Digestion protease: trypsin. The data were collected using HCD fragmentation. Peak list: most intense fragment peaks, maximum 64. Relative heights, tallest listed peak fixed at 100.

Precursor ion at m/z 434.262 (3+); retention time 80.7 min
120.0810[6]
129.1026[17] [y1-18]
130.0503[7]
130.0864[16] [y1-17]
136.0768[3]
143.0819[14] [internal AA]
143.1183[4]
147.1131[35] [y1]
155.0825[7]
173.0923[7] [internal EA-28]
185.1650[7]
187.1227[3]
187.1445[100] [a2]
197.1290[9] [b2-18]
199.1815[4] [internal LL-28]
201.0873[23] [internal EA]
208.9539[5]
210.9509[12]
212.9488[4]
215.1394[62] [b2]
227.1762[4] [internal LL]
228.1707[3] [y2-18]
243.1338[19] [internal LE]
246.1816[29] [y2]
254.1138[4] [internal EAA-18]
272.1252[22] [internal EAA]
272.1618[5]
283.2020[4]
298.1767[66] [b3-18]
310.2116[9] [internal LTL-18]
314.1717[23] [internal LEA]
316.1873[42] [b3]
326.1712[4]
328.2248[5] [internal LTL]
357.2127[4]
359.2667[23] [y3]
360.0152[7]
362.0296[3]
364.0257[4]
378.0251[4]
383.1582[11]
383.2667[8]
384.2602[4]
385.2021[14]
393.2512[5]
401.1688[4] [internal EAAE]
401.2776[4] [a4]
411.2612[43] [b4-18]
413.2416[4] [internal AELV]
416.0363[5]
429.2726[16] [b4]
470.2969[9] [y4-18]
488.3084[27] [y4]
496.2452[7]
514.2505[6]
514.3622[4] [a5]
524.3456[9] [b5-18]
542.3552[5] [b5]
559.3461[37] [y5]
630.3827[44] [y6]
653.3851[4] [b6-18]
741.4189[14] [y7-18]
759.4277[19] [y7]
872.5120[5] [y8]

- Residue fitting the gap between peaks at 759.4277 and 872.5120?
  The difference is 113.0843, which corresponds to leucine or isoleucine (L/I), residue mass 113.0841.

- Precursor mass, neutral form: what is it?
  Using (m/z − 1.00728) × 3, the mass is 1299.764 Da.

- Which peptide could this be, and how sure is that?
  1. TLTLLEAAELVK (almost certain)